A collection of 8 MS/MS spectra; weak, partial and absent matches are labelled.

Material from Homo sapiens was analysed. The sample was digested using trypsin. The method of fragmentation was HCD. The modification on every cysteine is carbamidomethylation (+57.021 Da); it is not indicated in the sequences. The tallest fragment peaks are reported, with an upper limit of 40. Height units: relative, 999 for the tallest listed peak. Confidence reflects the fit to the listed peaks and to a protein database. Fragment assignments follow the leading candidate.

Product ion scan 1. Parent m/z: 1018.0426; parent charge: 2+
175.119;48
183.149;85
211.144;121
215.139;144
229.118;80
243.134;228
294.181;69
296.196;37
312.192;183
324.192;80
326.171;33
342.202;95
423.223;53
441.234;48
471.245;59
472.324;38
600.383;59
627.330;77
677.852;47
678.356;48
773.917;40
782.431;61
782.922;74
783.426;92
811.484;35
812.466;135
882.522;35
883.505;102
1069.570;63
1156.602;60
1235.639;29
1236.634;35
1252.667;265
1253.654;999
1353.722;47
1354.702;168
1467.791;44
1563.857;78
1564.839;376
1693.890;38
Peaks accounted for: 175.119 is y1+ | 183.149 is internal-PL-CO | 211.144 is internal-PL | 215.139 is a2+ | 229.118 is internal-VE | 243.134 is b2+ | 294.181 is internal-PLT-H2O | 312.192 is internal-PLT | 324.192 is b3-H2O+ | 326.171 is internal-VEP | 342.202 is b3+ | 441.234 is internal-EPLT | 471.245 is b4+ | 472.324 is y4+ | 600.383 is y5+ | 627.330 is y12++ | 677.852 is y13++ | 678.356 is y13++ 13C | 773.917 is y15-H2O++ | 782.431 is b7+ | 782.922 is y15++ | 783.426 is y15++ 13C | 812.466 is y7+ | 883.505 is y8+ | 1069.570 is y10+ | 1156.602 is y11+ | 1235.639 is y12-H2O+ | 1236.634 is y12-NH3+ | 1253.654 is y12+ | 1354.702 is y13+ | 1467.791 is y14+ | 1564.839 is y15+ | 1693.890 is y16+
Candidate peptides:
#1 ELVEPLTPSGEAPN[+0.9840]QALLR [probable, 95%]
Monoisotopic mass: 2034.0633 Da | Intensity explained: 88% | Species: Homo sapiens

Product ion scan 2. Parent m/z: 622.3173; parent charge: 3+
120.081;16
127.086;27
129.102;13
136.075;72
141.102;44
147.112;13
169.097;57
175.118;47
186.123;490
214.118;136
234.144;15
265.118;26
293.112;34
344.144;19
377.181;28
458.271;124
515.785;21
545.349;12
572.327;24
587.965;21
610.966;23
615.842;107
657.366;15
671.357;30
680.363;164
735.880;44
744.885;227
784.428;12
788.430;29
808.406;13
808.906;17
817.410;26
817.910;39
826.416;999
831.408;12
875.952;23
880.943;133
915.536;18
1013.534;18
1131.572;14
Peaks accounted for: 136.075 is immonium Y | 175.118 is y1+ | 186.123 is a2+ | 214.118 is b2+ | 265.118 is internal-YE-CO | 293.112 is internal-YE | 377.181 is b3+ | 458.271 is y7++ | 515.785 is y8++ | 545.349 is y4+ | 572.327 is y9++ | 615.842 is y10++ | 657.366 is y5-NH3+ | 671.357 is y11-H2O++ | 680.363 is y11++ | 735.880 is y12-H2O++ | 744.885 is y12++ | 817.410 is y13-H2O++ | 817.910 is y13-NH3++ | 826.416 is y13++ | 875.952 is y14++ | 915.536 is y7+ | 1013.534 is y8-NH3+
Candidate peptides:
#1 NVYEESLDQLETLRR [secure, 99%]
Monoisotopic mass: 1863.9327 Da | Intensity explained: 85% | Species: Homo sapiens

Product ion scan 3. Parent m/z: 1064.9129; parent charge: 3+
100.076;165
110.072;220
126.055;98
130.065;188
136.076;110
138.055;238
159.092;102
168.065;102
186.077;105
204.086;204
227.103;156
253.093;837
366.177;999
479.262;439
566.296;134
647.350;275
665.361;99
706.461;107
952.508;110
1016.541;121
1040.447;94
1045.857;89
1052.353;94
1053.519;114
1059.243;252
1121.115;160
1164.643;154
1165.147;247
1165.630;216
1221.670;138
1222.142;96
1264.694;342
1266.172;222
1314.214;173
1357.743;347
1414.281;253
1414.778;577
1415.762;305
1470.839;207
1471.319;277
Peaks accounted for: 110.072 is immonium H | 136.076 is immonium Y | 253.093 is b2+ | 366.177 is b3+ | 479.262 is b4+ | 566.296 is b5+ | 647.350 is b6-H2O+ | 665.361 is b6+ | 706.461 is y6+ | 952.508 is b9+ | 1059.243 is parent-NH3+++ | 1121.115 is y19++ | 1164.643 is y20++ | 1165.147 is y20++ 13C | 1264.694 is y22++ | 1314.214 is y23++ | 1357.743 is y24++ | 1414.281 is y25++ | 1414.778 is y25++ 13C | 1470.839 is y26++
Candidate peptides:
#1 DHLLSVSLSGYINYLDRNNPSKPLHVIK [probable, 90%]
Monoisotopic mass: 3191.7091 Da | Intensity explained: 66% | Species: Homo sapiens

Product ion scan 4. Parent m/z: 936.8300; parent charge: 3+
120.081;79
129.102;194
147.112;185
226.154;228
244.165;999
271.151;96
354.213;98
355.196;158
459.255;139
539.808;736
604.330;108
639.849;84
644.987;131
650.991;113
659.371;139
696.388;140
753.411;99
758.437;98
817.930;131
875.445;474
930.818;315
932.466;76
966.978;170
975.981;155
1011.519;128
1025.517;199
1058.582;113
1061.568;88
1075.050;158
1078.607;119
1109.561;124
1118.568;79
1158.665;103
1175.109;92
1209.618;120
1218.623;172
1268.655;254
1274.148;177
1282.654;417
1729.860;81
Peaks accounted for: 129.102 is y1-H2O+ | 147.112 is y1+ | 226.154 is y2-H2O+ | 244.165 is y2+ | 271.151 is b2+ | 354.213 is y3-H2O+ | 355.196 is y3-NH3+ | 459.255 is y4+ | 539.808 is b9++ | 604.330 is b10++ | 639.849 is b11++ | 659.371 is y6+ | 696.388 is b12++ | 753.411 is b13++ | 758.437 is y7+ | 817.930 is b14++ | 875.445 is b15++ | 930.818 is parent-NH3+++ | 932.466 is b16++ | 966.978 is b17-H2O++ | 975.981 is b17++ | 1025.517 is b18++ | 1058.582 is y10+ | 1075.050 is b19++ | 1078.607 is b9+ | 1109.561 is b20-H2O++ | 1118.568 is b20++ | 1175.109 is b21++ | 1209.618 is b22-H2O++ | 1218.623 is b22++ | 1274.148 is b23-NH3++ | 1282.654 is b23++ | 1729.860 is y16+
Candidate peptides:
#1 NRPNRLIVDEAINEDNSVVSLSQPK via the M+1 peak [probable, 90%]
Monoisotopic mass: 2806.4573 Da | Intensity explained: 88% | Species: Homo sapiens

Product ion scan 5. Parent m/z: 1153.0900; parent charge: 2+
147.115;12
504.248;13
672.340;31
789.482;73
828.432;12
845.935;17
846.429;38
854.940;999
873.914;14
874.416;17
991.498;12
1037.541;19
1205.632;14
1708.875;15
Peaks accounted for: 147.115 is y1+ | 845.935 is y15-H2O++ | 846.429 is y15-NH3++ | 854.940 is y15++ | 1708.875 is y15+
Candidate peptides:
#1 NYYRLRTEGDGVYTLNDKK [uncertain, 60%]

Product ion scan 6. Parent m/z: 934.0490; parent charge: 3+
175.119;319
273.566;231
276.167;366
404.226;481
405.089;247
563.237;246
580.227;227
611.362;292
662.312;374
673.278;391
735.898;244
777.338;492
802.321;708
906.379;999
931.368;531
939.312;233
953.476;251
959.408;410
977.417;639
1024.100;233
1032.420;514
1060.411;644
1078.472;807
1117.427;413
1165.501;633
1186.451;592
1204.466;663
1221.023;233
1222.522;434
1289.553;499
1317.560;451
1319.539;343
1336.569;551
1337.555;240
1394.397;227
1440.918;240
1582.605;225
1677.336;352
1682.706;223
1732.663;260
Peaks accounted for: 175.119 is y1+ | 276.167 is y2+ | 404.226 is y3+ | 662.312 is y5+ | 673.278 is b5+ | 777.338 is y6+ | 802.321 is b6+ | 906.379 is y7+ | 931.368 is b7+ | 959.408 is y8-H2O+ | 977.417 is y8+ | 1032.420 is a8+ | 1060.411 is b8+ | 1078.472 is y9+ | 1117.427 is b9+ | 1165.501 is y10+ | 1186.451 is b10-H2O+ | 1204.466 is b10+ | 1222.522 is y11+ | 1289.553 is a11+ | 1317.560 is b11+ | 1319.539 is y12-NH3+ | 1336.569 is y12+
Candidate peptides:
#1 REEEEEEEGSIM[+15.9949]NGSTAEDEEQTR [secure, 99%]
Monoisotopic mass: 2799.1261 Da | Intensity explained: 74% | Species: Homo sapiens

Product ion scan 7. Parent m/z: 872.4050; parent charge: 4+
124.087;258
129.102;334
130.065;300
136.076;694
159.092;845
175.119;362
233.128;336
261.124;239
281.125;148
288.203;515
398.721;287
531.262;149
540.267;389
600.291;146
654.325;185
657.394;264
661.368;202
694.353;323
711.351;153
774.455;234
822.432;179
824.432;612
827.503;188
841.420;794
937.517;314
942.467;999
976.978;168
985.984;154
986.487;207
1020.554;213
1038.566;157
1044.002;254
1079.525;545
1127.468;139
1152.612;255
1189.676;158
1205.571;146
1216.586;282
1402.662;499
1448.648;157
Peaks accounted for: 136.076 is immonium Y | 159.092 is immonium W | 175.119 is y1+ | 288.203 is y2+ | 531.262 is y8-H2O++ | 540.267 is y8++ | 694.353 is y5+ | 822.432 is y12++ | 841.420 is y6+ | 942.467 is y7+ | 1079.525 is y8+ | 1216.586 is y9+ | 1402.662 is y10+
Candidate peptides:
#1 [+43.0058]-YPIEHGIVTNWDDMEKIWHHTFYNELR [probable, 90%]
Monoisotopic mass: 3485.6251 Da | Intensity explained: 51%

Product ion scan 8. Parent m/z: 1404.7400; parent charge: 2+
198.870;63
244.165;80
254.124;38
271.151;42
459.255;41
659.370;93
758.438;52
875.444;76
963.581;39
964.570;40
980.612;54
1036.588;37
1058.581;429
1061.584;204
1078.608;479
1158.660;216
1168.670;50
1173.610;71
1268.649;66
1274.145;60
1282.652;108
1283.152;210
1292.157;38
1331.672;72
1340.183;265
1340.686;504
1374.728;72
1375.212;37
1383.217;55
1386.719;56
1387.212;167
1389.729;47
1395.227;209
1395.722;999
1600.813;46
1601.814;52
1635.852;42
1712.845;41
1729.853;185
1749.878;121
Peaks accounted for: 244.165 is y2+ | 254.124 is b2-NH3+ | 271.151 is b2+ | 459.255 is y4+ | 659.370 is y6+ | 758.438 is y7+ | 875.444 is b15++ | 963.581 is b8+ | 1058.581 is y10+ | 1061.584 is b9-NH3+ | 1078.608 is b9+ | 1173.610 is y11+ | 1274.145 is b23-NH3++ | 1282.652 is b23++ | 1283.152 is b23++ 13C | 1395.227 is parent-H2O++ | 1395.722 is parent-NH3++ | 1600.813 is y15+ | 1601.814 is y15+ 13C | 1729.853 is y16+ | 1749.878 is b15+
Candidate peptides:
#1 NRPNRLIVDEAINEDNSVVSLSQPK via the M+1 peak [probable, 90%]
Monoisotopic mass: 2806.4573 Da | Intensity explained: 65% | Species: Homo sapiens